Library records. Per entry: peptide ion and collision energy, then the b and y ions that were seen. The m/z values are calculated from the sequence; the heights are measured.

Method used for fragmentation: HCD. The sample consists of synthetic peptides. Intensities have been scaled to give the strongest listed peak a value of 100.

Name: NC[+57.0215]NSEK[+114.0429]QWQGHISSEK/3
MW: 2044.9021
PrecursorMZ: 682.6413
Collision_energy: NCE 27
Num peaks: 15
147.113 12 y1
275.081 35 b2
379.196 6 y7^2+
450.219 18 y4
536.265 18 y9^2+
563.304 8 y5
581.241 9 b8^2+
757.384 45 y7
785.884 15 y12^2+
829.400 33 y13^2+
885.442 15 y8
886.422 100 y14^2+
966.437 12 y15^2+
975.395 9 b7
1071.522 16 y9

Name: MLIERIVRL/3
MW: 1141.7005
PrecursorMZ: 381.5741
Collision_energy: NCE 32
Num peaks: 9
132.102 2 y1
245.132 2 b2
288.203 2 y2
328.732 6 y5^2+
387.271 5 y3
393.253 49 y6^2+
449.795 100 y7^2+
500.355 5 y4
506.337 46 y8^2+

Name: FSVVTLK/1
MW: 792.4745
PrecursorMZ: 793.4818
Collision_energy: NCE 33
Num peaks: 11
147.113 42 y1
235.108 28 b2
260.197 33 y2
334.176 46 b3
361.245 100 y3
433.245 22 b4
460.313 59 y4
534.292 25 b5
559.381 14 y5
646.413 10 y6
647.376 7 b6